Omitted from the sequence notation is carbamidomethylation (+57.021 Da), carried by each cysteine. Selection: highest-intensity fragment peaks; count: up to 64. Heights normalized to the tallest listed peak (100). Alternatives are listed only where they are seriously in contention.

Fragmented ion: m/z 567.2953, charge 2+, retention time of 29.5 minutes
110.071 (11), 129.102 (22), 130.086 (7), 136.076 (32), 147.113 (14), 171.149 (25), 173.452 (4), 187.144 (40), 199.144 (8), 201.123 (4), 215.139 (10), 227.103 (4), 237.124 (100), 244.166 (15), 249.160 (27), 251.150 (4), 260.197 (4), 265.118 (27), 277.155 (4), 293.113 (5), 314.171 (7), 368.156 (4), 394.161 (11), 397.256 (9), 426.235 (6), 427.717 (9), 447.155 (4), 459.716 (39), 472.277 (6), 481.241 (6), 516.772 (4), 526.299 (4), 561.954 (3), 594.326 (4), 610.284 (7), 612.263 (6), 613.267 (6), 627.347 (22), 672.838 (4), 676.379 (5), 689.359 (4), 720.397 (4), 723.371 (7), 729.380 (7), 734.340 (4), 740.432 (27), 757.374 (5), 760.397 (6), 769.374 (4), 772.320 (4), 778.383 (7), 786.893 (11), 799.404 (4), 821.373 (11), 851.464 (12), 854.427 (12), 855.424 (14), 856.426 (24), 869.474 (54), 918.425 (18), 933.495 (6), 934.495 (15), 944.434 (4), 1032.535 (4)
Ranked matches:
- TYEITEHLK 99%
Chemical formula: C51H80N12O17 | Error: -0.3 ppm | Matched intensity: 55% | Bond coverage: 8 of 8 | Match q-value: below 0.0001 | Protein's organism: Sulfurospirillum multivorans | Order not shown by the fragments: none
Peak labels:
* 110.071 = imm. H
* 129.102 = y1-H2O
* 130.086 = y1-NH3
* 136.076 = imm. Y
* 147.113 = y1
* 187.144 = int(IT-CO)
* 215.139 = int(IT)
* 237.124 = a2
* 251.150 = int(HL)
* 260.197 = y2
* 265.118 = b2
* 293.113 = int(YE)
* 368.156 = int(TEH)
* 394.161 = b3
* 397.256 = y3
* 426.235 = y7-H2O++
* 481.241 = int(ITEH)
* 516.772 = y8++
* 526.299 = y4
* 627.347 = y5
* 740.432 = y6
* 851.464 = y7-H2O
* 869.474 = y7
* 1032.535 = y8

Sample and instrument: The study's record names Sulfurospirillum multivorans and Sulfurospirillum cavolei NBRC 109482. Experimental condition: material: cells; extract: crude extract, short SDS gel cleanup. Proteins were cut into peptides with trypsin. MS/MS on Orbitrap Fusion, fragmentation by HCD.